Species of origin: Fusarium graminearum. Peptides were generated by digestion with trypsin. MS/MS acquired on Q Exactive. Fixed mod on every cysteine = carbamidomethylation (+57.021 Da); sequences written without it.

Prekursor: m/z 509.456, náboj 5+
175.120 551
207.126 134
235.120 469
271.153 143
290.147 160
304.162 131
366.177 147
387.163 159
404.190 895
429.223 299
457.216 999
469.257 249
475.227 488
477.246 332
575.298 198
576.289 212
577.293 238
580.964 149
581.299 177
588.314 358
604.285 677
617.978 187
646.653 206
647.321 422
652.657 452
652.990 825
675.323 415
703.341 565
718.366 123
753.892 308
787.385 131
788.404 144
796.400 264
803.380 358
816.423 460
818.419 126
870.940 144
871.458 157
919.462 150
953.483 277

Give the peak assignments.
175.120: y1; 290.147: y2; 404.190: y3; 475.227: y4; 588.314: y5; 703.341: y6; 816.423: y7; 953.483: y8; 477.246: y8++; 753.892: y13++; 870.940: y15++; 580.964: y15+++; 271.153: b2; 457.216: b4; 604.285: b5; 675.323: b6; 803.380: b7; 652.657: b17+++; 387.163: y3-NH3; 718.366: b13-H2O++; 787.385: b14-NH3++; 429.223: a4; 576.289: a5; 207.126: internal PH-CO; 235.120: internal PH; 366.177: internal HLD; 581.299: y15+++ isotope; 652.990: b17+++ isotope

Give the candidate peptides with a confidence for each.
NRGEFAQPHTTITHHLDLANDR
Confidence in the match: 99%
Close rivals: none

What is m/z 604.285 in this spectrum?
Peak at m/z 604.285, assigned b5: the first 5 residues (NRGEF), charge 1+.

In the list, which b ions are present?
b2, b4, b5, b6, b7 and b17.